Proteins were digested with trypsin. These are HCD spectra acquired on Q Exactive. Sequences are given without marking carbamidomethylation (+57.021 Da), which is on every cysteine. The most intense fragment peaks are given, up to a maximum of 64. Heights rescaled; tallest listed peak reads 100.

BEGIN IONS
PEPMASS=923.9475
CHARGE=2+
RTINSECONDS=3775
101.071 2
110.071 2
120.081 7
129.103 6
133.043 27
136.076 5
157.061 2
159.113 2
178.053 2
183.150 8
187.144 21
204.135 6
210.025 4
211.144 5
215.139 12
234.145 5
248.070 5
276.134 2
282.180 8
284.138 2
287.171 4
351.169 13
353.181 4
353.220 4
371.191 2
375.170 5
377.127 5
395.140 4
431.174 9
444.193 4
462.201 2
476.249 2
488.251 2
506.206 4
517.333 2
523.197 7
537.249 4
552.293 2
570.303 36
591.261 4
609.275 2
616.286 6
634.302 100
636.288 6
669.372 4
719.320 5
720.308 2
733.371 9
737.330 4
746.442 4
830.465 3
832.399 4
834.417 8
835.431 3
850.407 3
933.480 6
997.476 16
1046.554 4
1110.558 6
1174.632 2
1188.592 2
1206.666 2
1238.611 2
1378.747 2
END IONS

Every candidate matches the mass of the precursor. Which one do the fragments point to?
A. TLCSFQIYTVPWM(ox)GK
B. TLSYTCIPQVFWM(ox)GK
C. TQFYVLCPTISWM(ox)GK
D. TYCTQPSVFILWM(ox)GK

A, namely TLCSFQIYTVPWM(ox)GK. Series b and y, matched ions: 15 for A, 4 for B, 3 for C and 3 for D.

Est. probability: 99%
Assignments:
mz,ion
101.071,Imm-Q
120.081,Imm-F
129.103,y1-H2O
133.043,Imm-C(cam)
136.076,Imm-Y
187.144,a2
204.135,y2
215.139,b2
248.070,CS internal
276.134,FQ internal
284.138,PW internal
287.171,y3-CH4SO
351.169,y3
375.170,b3
377.127,CSF-H2O internal
395.140,CSF internal
431.174,PWM(ox) internal
444.193,b4-H2O
462.201,b4
476.249,SFQI internal
523.197,CSFQ internal
537.249,y4
570.303,y5-CH4SO
591.261,b5-H2O
609.275,b5
634.302,y5
669.372,y6-CH4SO
719.320,b6-H2O
720.308,b6-NH3
733.371,y6
737.330,b6
832.399,b7-H2O
834.417,y7
850.407,b7
933.480,y8-CH4SO
997.476,y8
1110.558,y9
1174.632,y10-CH4SO
1238.611,y10